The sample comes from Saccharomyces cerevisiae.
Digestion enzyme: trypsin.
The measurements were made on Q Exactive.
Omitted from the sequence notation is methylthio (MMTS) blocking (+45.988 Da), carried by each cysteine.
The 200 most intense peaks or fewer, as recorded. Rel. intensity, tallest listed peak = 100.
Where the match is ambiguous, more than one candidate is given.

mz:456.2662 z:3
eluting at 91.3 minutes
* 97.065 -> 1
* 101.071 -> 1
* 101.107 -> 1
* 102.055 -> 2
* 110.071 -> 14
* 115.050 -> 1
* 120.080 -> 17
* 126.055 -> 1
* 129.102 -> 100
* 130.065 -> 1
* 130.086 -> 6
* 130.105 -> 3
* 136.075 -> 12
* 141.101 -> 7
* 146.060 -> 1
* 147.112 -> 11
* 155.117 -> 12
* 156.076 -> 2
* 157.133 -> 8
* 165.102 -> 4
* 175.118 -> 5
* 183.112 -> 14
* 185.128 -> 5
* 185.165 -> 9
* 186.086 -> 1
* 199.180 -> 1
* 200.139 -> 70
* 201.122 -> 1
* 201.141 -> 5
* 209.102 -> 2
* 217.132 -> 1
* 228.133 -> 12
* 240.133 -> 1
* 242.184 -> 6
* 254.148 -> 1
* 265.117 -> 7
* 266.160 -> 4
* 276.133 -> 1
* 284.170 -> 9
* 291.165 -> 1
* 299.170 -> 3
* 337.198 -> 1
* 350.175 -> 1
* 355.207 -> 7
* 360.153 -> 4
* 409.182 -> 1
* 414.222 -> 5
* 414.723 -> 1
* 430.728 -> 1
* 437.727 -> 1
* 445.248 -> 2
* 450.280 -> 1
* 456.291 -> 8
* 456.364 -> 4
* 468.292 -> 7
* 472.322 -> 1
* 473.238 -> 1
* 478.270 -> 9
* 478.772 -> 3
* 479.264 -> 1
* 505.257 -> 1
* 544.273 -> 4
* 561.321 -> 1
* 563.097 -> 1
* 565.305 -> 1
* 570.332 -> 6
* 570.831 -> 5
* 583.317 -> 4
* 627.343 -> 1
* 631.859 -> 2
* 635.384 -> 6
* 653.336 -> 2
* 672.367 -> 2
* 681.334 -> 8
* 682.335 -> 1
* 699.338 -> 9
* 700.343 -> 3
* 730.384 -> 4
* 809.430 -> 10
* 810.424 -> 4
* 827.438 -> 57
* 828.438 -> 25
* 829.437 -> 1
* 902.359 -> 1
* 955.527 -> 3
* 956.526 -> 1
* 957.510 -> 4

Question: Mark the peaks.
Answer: y1 +K (147.112) | y2 +H (284.170) | y3 +A (355.207) | y4 +I (468.292) | y5 +D (583.317) | y6 +F (730.384) | y7 +P (827.438) | y7(2+) (414.222) | y8 +K (955.527) | y8(2+) (478.270) | y10(2+) +AL (570.332) | b2 +NI (228.133) | b3 +A (299.170) | y1-H2O (129.102) | y1-NH3 (130.086) | y2-H2O (266.160) | y3-H2O (337.198) | y4-H2O (450.280) | y5-H2O (565.305) | y7-H2O (809.430) | y10-H2O(2+) (561.321) | a2 (200.139) | int(IA-CO) (157.133) | int(IA) (185.128) | int(AH) (209.102) | int(LK) (242.184) | int(PFD) (360.153) | int(PFDI) (473.238) | int(PFDIA) (544.273) | int(PFDIAH) (681.334) | immonium K (101.107) | immonium H (110.071) | immonium F (120.080) | y1-H2O 13C (130.105) | a2 13C (201.141) | y7(2+) 13C (414.723) | y8(2+) 13C (478.772) | y10(2+) 13C (570.831) | int(PFDIAH) 13C (682.335) | y7 13C (828.438) | y7 13C2 (829.437) | y8 13C (956.526)

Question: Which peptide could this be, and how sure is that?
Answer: NIALKPFDIAHK (99%)